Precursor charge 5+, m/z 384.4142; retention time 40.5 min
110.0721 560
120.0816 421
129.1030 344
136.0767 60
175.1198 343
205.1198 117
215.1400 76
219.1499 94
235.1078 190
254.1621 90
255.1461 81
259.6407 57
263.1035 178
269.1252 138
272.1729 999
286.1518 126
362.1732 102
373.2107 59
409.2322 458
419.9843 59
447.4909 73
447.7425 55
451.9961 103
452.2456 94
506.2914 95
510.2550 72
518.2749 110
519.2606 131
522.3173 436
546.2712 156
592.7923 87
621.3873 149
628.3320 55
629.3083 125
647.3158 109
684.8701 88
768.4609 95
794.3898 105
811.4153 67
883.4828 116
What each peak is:
mz,ion
175.1198,y(1)
272.1729,y(2)
409.2322,y(3)
205.1198,y(3)++
522.3173,y(4)
621.3873,y(5)
768.4609,y(6)
883.4828,y(7)
506.2914,y(8)++
254.1621,y(2)-H2O
255.1461,y(2)-NH3
215.1400,a(2)
235.1078,internal-DF-CO
263.1035,internal-DF
286.1518,internal-ER
362.1732,internal-PYT
518.2749,internal-RPYT
546.2712,internal-ERPY
110.0721,Imm-H
120.0816,Imm-F
136.0767,Imm-Y
Leading candidate: LERPYTFKDFVLHPR - 0.99
Modifications: none
Formula: C91H136N24O22
Precursor error: +4.4 ppm
Source protein: E3 ubiquitin-protein ligase NEDD4 (NEDD4, P46934)
Organism: Homo sapiens
Measured neutral mass: 1917.035 Da
Residues the ladder does not order: L1-F7

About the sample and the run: Sample origin: Homo sapiens. The digestion used trypsin. Fragmentation technique: HCD.